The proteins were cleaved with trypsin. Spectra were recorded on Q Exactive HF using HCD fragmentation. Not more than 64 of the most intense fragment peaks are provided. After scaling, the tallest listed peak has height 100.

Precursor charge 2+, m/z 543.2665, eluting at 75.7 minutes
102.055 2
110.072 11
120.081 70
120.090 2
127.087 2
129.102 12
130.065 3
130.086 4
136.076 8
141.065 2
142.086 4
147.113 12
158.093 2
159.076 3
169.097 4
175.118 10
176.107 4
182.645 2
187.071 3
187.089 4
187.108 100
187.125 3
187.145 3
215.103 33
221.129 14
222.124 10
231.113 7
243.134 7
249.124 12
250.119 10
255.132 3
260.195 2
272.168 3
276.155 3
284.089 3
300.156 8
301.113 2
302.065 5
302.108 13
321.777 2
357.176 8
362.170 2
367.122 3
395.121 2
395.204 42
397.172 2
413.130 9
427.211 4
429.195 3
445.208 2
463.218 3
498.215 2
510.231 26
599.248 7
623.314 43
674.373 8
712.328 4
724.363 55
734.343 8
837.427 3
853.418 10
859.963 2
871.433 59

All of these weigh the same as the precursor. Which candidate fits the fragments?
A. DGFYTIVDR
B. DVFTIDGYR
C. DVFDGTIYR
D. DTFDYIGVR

Pick B, DVFTIDGYR. Per candidate, the matched b and y ions number 1 for A, 9 for B, 5 for C and 1 for D.

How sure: confident, 99%
Assigned peaks:
- 175.118: y1
- 395.204: y3
- 510.231: y4
- 623.314: y5
- 724.363: y6
- 871.433: y7
- 215.103: b2
- 362.170: b3
- 463.218: b4
- 158.093: y1-NH3
- 853.418: y7-H2O
- 427.211: y7-H2O^2
- 445.208: b4-H2O
- 187.108: a2
- 221.129: int(FT-CO)
- 231.113: int(FT-H2O)
- 249.124: int(FT)
- 120.081: imm(F)
- 136.076: imm(Y)